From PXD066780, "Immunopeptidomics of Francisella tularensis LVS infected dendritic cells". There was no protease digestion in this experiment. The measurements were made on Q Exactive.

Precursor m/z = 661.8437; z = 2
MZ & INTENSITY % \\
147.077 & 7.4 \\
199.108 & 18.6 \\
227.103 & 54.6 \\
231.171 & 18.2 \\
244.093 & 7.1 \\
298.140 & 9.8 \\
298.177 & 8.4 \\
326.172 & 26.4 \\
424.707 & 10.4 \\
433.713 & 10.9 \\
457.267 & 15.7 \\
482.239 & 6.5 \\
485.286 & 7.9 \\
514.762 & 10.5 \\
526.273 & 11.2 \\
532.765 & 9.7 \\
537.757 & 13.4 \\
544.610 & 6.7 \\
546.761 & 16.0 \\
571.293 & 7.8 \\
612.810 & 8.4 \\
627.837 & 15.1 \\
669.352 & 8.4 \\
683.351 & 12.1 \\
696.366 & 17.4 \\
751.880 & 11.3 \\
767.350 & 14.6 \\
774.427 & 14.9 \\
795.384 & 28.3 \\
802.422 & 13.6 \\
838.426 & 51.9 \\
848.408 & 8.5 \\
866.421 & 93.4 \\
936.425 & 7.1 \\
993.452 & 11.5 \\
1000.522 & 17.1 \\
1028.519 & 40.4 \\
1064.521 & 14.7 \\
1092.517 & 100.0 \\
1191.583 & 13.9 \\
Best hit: VGTARYM[Oxidation]APEVL
Match confidence: 0.99
Close rivals: none found
Calculated mass: 1321.6700 Da; Precursor error: +2.1 ppm; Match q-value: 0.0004; From protein: TGF-beta receptor type-2 (Tgfbr2, Q62312); Species: Mus musculus; Stretches of unproven order: V1-R5, Y6-M7
Peak assignments: {"231.171": "y2 +VL", "457.267": "y4 +PE", "485.286": "b5", "795.384": "b7 +YM[Oxidation]", "866.421": "b8 +A", "433.713": "b8++", "482.239": "b9++ +P", "1092.517": "b10 +E", "546.761": "b10++", "1191.583": "b11 +V", "802.422": "b8-CH4SO", "848.408": "b8-H2O", "424.707": "b8-H2O++", "1028.519": "b10-CH4SO", "537.757": "b10-H2O++", "838.426": "a8", "1064.521": "a10", "199.108": "PE-CO internal", "227.103": "PE internal", "298.140": "APE internal", "326.172": "PEV internal"}